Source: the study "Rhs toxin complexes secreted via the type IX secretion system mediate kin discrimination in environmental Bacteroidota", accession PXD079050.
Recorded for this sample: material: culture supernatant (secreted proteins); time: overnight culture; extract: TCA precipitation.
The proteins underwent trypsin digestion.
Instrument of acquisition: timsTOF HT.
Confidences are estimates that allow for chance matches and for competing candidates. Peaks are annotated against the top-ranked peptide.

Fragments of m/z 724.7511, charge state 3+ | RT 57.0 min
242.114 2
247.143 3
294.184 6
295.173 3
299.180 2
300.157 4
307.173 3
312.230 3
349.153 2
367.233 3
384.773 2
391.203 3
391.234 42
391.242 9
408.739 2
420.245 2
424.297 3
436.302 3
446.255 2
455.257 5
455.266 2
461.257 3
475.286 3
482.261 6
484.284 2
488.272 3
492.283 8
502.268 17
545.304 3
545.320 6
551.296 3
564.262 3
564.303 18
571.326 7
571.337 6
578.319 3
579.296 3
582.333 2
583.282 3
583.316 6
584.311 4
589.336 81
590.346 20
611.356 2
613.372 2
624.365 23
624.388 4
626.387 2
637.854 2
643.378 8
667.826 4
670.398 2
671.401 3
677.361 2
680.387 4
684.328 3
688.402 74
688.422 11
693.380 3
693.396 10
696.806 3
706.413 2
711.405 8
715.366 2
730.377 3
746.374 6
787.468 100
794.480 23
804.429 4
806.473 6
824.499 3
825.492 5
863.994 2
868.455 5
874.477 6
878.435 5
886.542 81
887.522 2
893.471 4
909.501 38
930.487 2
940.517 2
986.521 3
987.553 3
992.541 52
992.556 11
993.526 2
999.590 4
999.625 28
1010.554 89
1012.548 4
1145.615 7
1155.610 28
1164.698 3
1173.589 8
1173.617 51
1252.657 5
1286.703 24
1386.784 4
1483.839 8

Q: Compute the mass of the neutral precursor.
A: 2171.231 Da, the result of (m/z minus 1.00728) times 3.

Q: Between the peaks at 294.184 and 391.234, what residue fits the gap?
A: A residue mass of 97.053, that of proline (P), matches the observed gap of 97.050.

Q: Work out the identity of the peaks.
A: y2 = 294.184, y3 = 391.234, y4 = 492.283, y5 = 589.336, y5^2+ = 295.173, y6 = 688.402, y7 = 787.468, y8 = 886.542, y9 = 999.625, b3 = 300.157, b6 = 624.365, b8 = 794.480, b9 = 909.501, b9^2+ = 455.257, b10 = 1010.554, b11 = 1173.617, b12 = 1286.703, y5-18 = 571.326, y6-18 = 670.398, y16-18^2+ = 863.994, b7-17 = 706.413, b9-18^2+ = 446.255, b10-18 = 992.541, b10-17 = 993.526, b11-18 = 1155.610, int. LVV = 312.230, int. PVVA = 367.233, int. PVVAD = 482.261

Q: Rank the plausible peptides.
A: ADIKPVVADTYLVVVPTPFK
Confidence: 99%

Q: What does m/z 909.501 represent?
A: At m/z 909.501: b9, corresponding to the first 9 residues (ADIKPVVAD), charge 1+.

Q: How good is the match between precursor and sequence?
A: Taking 724.7487 as the calculated m/z, the error equals +3.3 ppm.

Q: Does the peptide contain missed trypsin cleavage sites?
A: Zero.